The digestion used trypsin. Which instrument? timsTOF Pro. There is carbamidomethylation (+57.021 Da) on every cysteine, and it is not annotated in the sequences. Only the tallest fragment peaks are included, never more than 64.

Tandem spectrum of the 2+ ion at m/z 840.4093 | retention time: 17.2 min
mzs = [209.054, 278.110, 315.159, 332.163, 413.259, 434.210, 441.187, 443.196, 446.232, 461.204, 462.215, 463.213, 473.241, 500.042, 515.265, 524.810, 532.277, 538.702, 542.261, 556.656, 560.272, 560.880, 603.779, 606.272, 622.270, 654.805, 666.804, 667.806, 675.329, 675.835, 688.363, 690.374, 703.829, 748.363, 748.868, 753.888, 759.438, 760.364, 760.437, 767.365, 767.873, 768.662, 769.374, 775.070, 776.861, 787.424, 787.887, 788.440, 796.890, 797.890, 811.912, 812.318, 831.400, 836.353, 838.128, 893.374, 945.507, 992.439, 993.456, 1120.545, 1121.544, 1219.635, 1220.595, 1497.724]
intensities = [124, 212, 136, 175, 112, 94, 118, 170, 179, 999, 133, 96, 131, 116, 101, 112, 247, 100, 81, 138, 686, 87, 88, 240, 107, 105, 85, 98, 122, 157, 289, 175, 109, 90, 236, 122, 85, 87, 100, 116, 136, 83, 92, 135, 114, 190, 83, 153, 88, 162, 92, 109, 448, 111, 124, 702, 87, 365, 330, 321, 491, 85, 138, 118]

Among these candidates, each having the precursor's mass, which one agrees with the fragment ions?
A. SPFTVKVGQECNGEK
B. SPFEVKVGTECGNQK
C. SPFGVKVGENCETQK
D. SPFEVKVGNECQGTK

Which one? B, SPFEVKVGTECGNQK.

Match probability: 99%
Explained peaks: 461.204 is b4 | 893.374 is y8 | 560.272 is b5 | 831.400 is parent-18(2+) | 992.439 is y9 | 1120.545 is y10 | 688.363 is b6 | 532.277 is a5 | 606.272 is y5 | 787.424 is b7 | 446.232 is y4 | 332.163 is b3 | 443.196 is b4-18 | 767.873 is b14(2+) 13C | 473.241 is int(PFEV) | 767.365 is b14(2+) | 836.353 is y7 | 748.363 is y13(2+) | 796.890 is y14(2+) | 945.507 is b9 | 759.438 is a7 | 787.887 is y14-18(2+) | 542.261 is b5-18